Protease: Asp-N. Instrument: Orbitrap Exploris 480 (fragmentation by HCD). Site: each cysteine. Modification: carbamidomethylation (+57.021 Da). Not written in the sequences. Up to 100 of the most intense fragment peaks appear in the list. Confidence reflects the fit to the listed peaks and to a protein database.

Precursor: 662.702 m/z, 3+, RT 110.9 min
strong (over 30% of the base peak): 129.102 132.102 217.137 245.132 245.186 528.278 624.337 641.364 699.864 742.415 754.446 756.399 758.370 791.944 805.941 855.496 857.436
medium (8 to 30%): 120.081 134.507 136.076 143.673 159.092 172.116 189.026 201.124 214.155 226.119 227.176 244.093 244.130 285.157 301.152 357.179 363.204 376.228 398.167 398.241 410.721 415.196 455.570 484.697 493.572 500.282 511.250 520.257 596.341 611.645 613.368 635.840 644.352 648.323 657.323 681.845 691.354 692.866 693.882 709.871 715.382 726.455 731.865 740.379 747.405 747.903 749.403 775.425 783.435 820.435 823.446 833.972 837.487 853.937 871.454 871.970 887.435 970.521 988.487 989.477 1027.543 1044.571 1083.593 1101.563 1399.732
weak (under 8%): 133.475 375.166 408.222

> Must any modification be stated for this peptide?
No modification to report.

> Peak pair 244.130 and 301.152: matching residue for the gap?
A residue mass of 57.021, that of glycine (G), matches the observed gap of 57.022.

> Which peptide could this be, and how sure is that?
DKGNLLLTGDKDQLVMLL
Estimated probability: 0.98

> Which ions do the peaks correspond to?
132.102 = y1 | 217.137 = int ML-CO | 226.119 = b2-H2O | 227.176 = y2-H2O | 244.093 = int DQ | 244.130 = b2 | 245.132 = int ML | 245.186 = y2 | 285.157 = int GNL | 301.152 = b3 | 357.179 = int DQL | 376.228 = y3 | 398.167 = b4-NH3 | 398.241 = int GNLL | 415.196 = b4 | 500.282 = a5 | 511.250 = b5-NH3 | 528.278 = b5 | 613.368 = a6 | 624.337 = b6-NH3 | 635.840 = b12^2 | 641.364 = b6 | 691.354 = b13-NH3^2 | 699.864 = b13^2 | 726.455 = a7 | 747.405 = b14-H2O^2 | 747.903 = b14-NH3^2 | 754.446 = b7 | 756.399 = b14^2 | 805.941 = b15^2 | 837.487 = b8-H2O | 855.496 = b8 | 871.454 = b16^2 | 1027.543 = b10

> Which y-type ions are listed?
y1, y2 and y3.

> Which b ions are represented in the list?
b2, b3, b4, b5, b6, b7, b8, b10, b12, b13, b14, b15 and b16.

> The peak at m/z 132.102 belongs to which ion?
You are looking at y1 at m/z 132.102, which corresponds to the last residue (L), charge 1+.